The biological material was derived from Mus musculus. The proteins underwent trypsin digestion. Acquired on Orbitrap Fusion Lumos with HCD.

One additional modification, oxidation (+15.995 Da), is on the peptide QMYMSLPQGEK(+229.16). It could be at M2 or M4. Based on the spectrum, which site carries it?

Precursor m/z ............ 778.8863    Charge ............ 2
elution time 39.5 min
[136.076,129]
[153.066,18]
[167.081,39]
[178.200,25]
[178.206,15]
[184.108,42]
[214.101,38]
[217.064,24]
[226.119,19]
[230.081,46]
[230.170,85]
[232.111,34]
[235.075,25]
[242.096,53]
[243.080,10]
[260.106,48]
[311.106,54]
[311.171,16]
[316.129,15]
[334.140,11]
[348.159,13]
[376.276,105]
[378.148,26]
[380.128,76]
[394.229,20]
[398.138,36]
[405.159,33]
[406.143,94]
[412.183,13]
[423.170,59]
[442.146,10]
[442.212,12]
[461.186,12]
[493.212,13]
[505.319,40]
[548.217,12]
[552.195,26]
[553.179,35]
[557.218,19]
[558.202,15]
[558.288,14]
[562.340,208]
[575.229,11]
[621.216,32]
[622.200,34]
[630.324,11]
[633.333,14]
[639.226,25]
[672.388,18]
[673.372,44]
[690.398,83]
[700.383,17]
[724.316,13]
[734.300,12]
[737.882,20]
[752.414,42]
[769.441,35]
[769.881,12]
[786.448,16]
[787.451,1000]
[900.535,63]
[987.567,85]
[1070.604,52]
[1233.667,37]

Placement on M4 fits b2 at 260.106 and b3 at 423.170; placement on M2 does not. Site = M4; peptide = QMYM(+15.99)SLPQGEK(+229.16).

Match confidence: secure
Fragment annotation: {"y5": 787.451, "y3": 562.340, "immonium Y": 136.076, "y1": 376.276, "b3-NH3": 406.143, "tag ion": 230.170, "y7": 987.567, "y4": 690.398, "int YM(+15.99)S-H2O": 380.128, "y6": 900.535, "b3": 423.170, "int YM(+15.99)": 311.106, "b2-H2O": 242.096, "y8-CH4SO": 1070.604, "b2": 260.106, "y4-NH3": 673.372, "y2": 505.319, "y9-CH4SO": 1233.667, "int YM(+15.99)S": 398.138, "b4-NH3": 553.179, "y5-H2O": 769.441, "a2": 232.111, "b3-H2O": 405.159, "b4-H2O": 552.195, "int M(+15.99)S": 235.075, "b5-H2O": 639.226, "int M(+15.99)S-H2O": 217.064, "y5 2+": 394.229, "int PQ": 226.119, "y4-H2O": 672.388, "int PQGE": 412.183, "int M(+15.99)SL": 348.159, "parent-H2O 2+": 769.881, "int MYM(+15.99)": 442.146, "b2-NH3": 243.080}